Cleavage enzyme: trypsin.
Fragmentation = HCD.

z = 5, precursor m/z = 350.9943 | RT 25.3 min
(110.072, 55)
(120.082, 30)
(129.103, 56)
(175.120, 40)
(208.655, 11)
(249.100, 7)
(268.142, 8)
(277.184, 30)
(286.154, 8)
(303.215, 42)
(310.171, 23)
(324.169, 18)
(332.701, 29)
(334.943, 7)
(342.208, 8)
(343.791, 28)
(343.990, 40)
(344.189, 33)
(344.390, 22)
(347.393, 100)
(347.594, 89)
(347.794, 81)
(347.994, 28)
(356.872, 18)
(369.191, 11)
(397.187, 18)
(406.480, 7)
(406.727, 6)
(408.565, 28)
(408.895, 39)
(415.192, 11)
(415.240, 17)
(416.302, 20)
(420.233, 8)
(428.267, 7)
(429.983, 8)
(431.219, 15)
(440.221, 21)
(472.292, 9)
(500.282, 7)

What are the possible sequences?
ERELHEKFEHLKR (almost certain, 99%)

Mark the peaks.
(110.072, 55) [imm. H]
(120.082, 30) [imm. F]
(129.103, 56) [?]
(175.120, 40) [y1]
(208.655, 11) [y3^2+]
(249.100, 7) [?]
(268.142, 8) [b2-H2O]
(277.184, 30) [y4^2+]
(286.154, 8) [b2]
(303.215, 42) [y2]
(310.171, 23) [?]
(324.169, 18) [b5-H2O^2+]
(332.701, 29) [y5-H2O^2+]
(334.943, 7) [?]
(342.208, 8) [?]
(343.791, 28) [?]
(343.990, 40) [?]
(344.189, 33) [?]
(344.390, 22) [?]
(347.393, 100) [parent-H2O^5+]
(347.594, 89) [parent-NH3^5+]
(347.794, 81) [parent-NH3^5+ M+1]
(347.994, 28) [parent-NH3^5+ M+2]
(356.872, 18) [?]
(369.191, 11) [?]
(397.187, 18) [b3-H2O]
(406.480, 7) [?]
(406.727, 6) [y6-NH3^2+]
(408.565, 28) [y9^3+]
(408.895, 39) [y9^3+ M+1]
(415.192, 11) [b3]
(415.240, 17) [y6^2+]
(416.302, 20) [y3]
(420.233, 8) [?]
(428.267, 7) [?]
(429.983, 8) [?]
(431.219, 15) [?]
(440.221, 21) [?]
(472.292, 9) [?]
(500.282, 7) [?]

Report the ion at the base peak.
At m/z 347.393: parent-H2O^5+, corresponding to the whole peptide after loss of water.

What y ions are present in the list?
y1, y2, y3, y4, y6 and y9.